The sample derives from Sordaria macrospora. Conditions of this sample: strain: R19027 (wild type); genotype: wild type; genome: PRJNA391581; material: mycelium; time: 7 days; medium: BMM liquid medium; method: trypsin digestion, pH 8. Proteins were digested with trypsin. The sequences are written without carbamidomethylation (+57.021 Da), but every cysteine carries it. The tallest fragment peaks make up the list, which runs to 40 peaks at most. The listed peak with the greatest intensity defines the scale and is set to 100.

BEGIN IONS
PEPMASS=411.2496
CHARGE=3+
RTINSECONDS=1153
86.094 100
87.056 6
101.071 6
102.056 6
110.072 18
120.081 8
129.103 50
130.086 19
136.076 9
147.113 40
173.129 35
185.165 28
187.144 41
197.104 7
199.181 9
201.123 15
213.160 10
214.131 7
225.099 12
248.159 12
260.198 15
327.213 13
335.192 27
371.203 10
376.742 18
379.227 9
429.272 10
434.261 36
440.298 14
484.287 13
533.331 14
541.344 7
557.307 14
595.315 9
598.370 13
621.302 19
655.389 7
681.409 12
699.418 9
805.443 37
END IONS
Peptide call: GRILTGTVVSTK 99%
PTMs: none; Calculated mass: 1230.7296 Da; Bonds covered: 10 of 11; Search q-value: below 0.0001; Source protein: Small ribosomal subunit protein uS17 N-terminal domain-containing protein (SMACR_02834, A0A8S8ZVD6); Residues: 73-84; Species: Sordaria macrospora; Observed mass: 1230.727 Da; Residues whose order the peaks leave open: G1-R2
Fragment ions: y1 at 147.11, y2 at 248.16, y3 at 335.19, y4 at 434.26, y5 at 533.33, b2 at 214.13, b3 at 327.21, b4 at 440.30, b5 at 541.34, b6 at 598.37, b7 at 699.42, y1-H2O at 129.10, y1-NH3 at 130.09, b2-NH3 at 197.10, b7-H2O at 681.41, b10-NH3 2+ at 484.29, int TV-CO at 173.13, int TV at 201.12, imm(L/I) at 86.09